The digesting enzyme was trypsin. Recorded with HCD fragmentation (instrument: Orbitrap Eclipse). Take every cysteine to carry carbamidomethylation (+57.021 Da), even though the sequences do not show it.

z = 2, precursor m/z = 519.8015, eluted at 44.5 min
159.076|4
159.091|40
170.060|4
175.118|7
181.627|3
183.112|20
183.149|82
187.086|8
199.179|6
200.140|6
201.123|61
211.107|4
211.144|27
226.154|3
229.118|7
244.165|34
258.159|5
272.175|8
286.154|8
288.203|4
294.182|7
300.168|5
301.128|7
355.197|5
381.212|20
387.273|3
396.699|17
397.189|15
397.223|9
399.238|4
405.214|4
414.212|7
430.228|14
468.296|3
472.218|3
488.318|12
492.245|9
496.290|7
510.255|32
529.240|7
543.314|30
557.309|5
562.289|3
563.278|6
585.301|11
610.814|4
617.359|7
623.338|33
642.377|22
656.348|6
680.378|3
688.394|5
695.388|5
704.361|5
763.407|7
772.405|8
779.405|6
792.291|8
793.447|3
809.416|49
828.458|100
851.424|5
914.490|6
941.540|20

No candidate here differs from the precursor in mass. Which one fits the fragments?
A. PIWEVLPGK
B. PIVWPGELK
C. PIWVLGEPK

C
b and y ion matches: 5 for A, 6 for B and 9 for C.

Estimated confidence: confident
Marked peaks:
828.458 → y7
183.149 → a2
159.091 → W immonium
244.165 → y2
543.314 → y5
211.144 → b2
642.377 → y6
941.540 → y8
430.228 → y4
397.223 → b3
272.175 → int IW-CO
286.154 → int WV
496.290 → b4
355.197 → y3-H2O
300.168 → int IW
258.159 → int WV-CO
399.238 → int IWV
226.154 → y2-H2O
468.296 → a4